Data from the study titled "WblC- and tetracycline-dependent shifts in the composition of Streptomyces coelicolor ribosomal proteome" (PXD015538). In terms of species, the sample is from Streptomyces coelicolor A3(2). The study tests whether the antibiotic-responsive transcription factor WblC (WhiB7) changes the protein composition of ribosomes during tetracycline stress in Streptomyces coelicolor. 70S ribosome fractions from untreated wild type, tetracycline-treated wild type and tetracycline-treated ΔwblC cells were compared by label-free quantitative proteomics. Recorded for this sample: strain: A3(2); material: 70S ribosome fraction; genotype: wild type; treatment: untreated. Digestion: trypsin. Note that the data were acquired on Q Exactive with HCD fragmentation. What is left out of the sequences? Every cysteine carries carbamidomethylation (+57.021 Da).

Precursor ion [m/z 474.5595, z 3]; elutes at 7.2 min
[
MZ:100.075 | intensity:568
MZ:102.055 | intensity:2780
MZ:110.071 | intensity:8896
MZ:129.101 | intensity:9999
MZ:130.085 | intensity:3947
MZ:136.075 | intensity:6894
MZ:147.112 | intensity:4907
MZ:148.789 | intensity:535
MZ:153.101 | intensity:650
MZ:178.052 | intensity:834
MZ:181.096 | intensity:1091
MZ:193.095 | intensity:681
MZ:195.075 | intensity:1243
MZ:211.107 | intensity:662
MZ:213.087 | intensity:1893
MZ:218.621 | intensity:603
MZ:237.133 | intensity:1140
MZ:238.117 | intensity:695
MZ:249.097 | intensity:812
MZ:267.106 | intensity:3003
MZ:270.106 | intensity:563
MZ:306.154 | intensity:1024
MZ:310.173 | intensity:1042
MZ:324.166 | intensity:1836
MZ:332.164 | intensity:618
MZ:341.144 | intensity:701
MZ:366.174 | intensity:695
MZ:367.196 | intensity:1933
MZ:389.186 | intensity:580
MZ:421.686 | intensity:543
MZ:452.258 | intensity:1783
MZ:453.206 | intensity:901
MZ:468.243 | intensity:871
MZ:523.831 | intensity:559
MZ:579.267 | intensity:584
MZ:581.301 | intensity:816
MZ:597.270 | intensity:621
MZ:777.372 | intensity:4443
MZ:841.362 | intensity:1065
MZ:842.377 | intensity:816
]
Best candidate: KSVHEPM(+15.99)ETGYK
Match confidence: near certain, 99%
Also possible: none found
Modified residues: oxidation on M7; Elemental formula: C61H96N16O21S; Calculated monoisotopic mass: 1420.6657 Da; Explained intensity: 80%; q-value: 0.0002; Source protein: ATP synthase subunit alpha (atpA, Q9K4D5); Observed mass: 1420.657 Da; Order not fixed by the main ion series: K1-H4, P6-E8
Fragment annotation:
[
MZ:100.075 | intensity:568 | annotation:none
MZ:102.055 | intensity:2780 | annotation:E immonium
MZ:110.071 | intensity:8896 | annotation:H immonium
MZ:129.101 | intensity:9999 | annotation:y1-H2O
MZ:130.085 | intensity:3947 | annotation:y1-NH3
MZ:136.075 | intensity:6894 | annotation:Y immonium
MZ:147.112 | intensity:4907 | annotation:y1
MZ:148.789 | intensity:535 | annotation:none
MZ:153.101 | intensity:650 | annotation:none
MZ:178.052 | intensity:834 | annotation:none
MZ:181.096 | intensity:1091 | annotation:none
MZ:193.095 | intensity:681 | annotation:none
MZ:195.075 | intensity:1243 | annotation:none
MZ:211.107 | intensity:662 | annotation:none
MZ:213.087 | intensity:1893 | annotation:none
MZ:218.621 | intensity:603 | annotation:none
MZ:237.133 | intensity:1140 | annotation:VH internal
MZ:238.117 | intensity:695 | annotation:none
MZ:249.097 | intensity:812 | annotation:HE-H2O internal
MZ:267.106 | intensity:3003 | annotation:HE internal
MZ:270.106 | intensity:563 | annotation:none
MZ:306.154 | intensity:1024 | annotation:SVH-H2O internal
MZ:310.173 | intensity:1042 | annotation:y2
MZ:324.166 | intensity:1836 | annotation:SVH internal
MZ:332.164 | intensity:618 | annotation:none
MZ:341.144 | intensity:701 | annotation:none
MZ:366.174 | intensity:695 | annotation:VHE internal
MZ:367.196 | intensity:1933 | annotation:y3
MZ:389.186 | intensity:580 | annotation:none
MZ:421.686 | intensity:543 | annotation:none
MZ:452.258 | intensity:1783 | annotation:b4
MZ:453.206 | intensity:901 | annotation:SVHE internal
MZ:468.243 | intensity:871 | annotation:y4
MZ:523.831 | intensity:559 | annotation:none
MZ:579.267 | intensity:584 | annotation:y5-H2O
MZ:581.301 | intensity:816 | annotation:b5
MZ:597.270 | intensity:621 | annotation:none
MZ:777.372 | intensity:4443 | annotation:y7-CH4SO
MZ:841.362 | intensity:1065 | annotation:y7
MZ:842.377 | intensity:816 | annotation:none
]